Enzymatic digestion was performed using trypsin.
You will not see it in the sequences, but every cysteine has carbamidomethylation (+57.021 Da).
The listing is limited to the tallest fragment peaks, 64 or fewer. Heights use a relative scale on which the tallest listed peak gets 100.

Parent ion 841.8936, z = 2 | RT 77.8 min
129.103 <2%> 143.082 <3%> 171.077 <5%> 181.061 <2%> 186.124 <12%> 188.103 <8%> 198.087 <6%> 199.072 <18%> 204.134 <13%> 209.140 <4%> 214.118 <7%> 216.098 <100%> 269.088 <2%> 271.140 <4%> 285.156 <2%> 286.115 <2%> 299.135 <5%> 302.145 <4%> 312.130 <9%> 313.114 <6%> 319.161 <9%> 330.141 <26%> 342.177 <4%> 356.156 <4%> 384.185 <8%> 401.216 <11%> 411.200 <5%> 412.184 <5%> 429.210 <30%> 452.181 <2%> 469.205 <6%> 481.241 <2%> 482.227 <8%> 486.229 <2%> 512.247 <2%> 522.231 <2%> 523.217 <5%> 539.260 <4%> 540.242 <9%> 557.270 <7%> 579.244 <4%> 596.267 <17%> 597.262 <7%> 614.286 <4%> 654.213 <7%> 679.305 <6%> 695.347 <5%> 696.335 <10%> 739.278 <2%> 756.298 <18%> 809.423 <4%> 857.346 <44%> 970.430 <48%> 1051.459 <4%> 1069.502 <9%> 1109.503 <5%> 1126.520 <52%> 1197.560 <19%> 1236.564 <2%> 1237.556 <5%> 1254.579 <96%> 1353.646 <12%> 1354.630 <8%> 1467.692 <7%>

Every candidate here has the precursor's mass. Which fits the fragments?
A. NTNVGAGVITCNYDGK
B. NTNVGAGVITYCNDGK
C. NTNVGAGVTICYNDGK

The answer is A.

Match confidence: near certain
Annotation: y2 +GK at 204.134 | y3 +D at 319.161 | y4 +Y at 482.227 | y5 +N at 596.267 | y6 +C at 756.298 | y7 +T at 857.346 | y8 +I at 970.430 | y9 +V at 1069.502 | y10 +G at 1126.520 | y11 +A at 1197.560 | y12 +G at 1254.579 | y13 +V at 1353.646 | y14 +N at 1467.692 | b2 +NT at 216.098 | b3 +N at 330.141 | b4 +V at 429.210 | b5 +G at 486.229 | b6 +A at 557.270 | b7 +G at 614.286 | y1-18 at 129.103 | y2-18 at 186.124 | y5-17 at 579.244 | y6-17 at 739.278 | y10-17 at 1109.503 | y12-18 at 1236.564 | y12-17 at 1237.556 | b2-18 at 198.087 | b2-17 at 199.072 | b3-18 at 312.130 | b3-17 at 313.114 | b4-18 at 411.200 | b4-17 at 412.184 | b5-17 at 469.205 | b6-18 at 539.260 | b6-17 at 540.242 | b7-17 at 597.262 | b8-18 at 695.347 | b8-17 at 696.335 | b9-17 at 809.423 | a2 at 188.103 | a3 at 302.145 | a4 at 401.216 | int NV at 214.118 | int NVG at 271.140 | int VGAG at 285.156 | int NVGA at 342.177